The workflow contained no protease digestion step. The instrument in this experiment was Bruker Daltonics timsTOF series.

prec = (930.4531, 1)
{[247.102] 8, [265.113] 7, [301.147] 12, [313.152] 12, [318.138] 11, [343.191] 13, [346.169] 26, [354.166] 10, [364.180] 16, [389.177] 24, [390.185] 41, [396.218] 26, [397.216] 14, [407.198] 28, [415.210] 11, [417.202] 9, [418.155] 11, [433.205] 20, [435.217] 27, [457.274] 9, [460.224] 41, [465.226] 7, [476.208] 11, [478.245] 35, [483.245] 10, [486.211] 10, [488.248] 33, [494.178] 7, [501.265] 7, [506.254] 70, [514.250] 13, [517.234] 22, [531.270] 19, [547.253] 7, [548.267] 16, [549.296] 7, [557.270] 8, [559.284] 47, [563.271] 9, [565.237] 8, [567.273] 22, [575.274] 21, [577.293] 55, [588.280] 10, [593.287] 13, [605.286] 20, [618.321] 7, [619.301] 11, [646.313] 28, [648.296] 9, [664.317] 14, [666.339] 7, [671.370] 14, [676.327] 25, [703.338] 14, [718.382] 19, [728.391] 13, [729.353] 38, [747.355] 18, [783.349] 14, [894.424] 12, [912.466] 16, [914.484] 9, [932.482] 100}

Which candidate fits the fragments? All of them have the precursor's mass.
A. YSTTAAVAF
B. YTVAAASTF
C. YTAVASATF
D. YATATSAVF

Answer: B

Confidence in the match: 99%
Marked peaks:
m/z 265.113: b_2
m/z 301.147: internal AAAS
m/z 343.191: internal TVAA
m/z 354.166: y_3
m/z 364.180: b_3
m/z 407.198: y_4-18
m/z 417.202: b_4-18
m/z 435.217: b_4
m/z 488.248: b_5-18
m/z 506.254: b_5
m/z 549.296: a_6
m/z 559.284: b_6-18
m/z 567.273: y_6
m/z 577.293: b_6
m/z 646.313: b_7-18
m/z 664.317: b_7
m/z 666.339: y_7
m/z 747.355: b_8-18